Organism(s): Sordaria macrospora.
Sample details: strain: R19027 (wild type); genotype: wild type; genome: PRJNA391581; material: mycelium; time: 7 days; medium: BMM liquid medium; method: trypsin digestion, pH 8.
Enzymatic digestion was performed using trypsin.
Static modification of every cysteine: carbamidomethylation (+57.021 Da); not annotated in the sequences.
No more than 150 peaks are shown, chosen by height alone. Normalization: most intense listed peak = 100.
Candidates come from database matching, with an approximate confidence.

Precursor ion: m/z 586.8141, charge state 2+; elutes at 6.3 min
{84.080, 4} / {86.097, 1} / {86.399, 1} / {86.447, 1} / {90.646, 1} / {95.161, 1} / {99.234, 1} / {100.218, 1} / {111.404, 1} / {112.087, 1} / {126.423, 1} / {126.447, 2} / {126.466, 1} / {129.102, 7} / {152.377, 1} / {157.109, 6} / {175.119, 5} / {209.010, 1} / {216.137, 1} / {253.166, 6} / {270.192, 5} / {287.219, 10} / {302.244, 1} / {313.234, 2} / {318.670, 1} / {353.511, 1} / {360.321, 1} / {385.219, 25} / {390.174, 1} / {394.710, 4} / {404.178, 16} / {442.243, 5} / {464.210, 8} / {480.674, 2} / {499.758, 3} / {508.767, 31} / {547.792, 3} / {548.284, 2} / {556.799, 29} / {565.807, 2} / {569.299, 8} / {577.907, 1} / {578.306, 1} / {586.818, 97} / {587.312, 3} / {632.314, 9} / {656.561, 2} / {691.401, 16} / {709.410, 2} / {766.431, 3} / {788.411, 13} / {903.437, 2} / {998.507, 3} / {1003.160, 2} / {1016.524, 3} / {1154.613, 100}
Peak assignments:
prec(2+): 586.818
y9(2+): 508.767
b3: 385.219
y7: 788.411
y1-H2O: 157.109
b2-NH3: 253.166
b2: 270.192
y1: 175.119
y7(2+): 394.710
y9: 1016.524
b9(2+): 499.758
b9: 998.507
y8: 903.437
prec-NH3(2+): 578.306
immonium L/I: 86.097
immonium R-NH3: 112.087
Putative peptide: RIDEIWGGAR [probable]
Mods: none
Error: +3.3 ppm
Matched intensity: 44%
Protein match: Centromere protein Cenp-K (SMACR_04884, A0A8S8ZTZ3)
Residues: 278-287
Observed mass: 1171.614 Da
Residues whose order the peaks leave open: E4-A9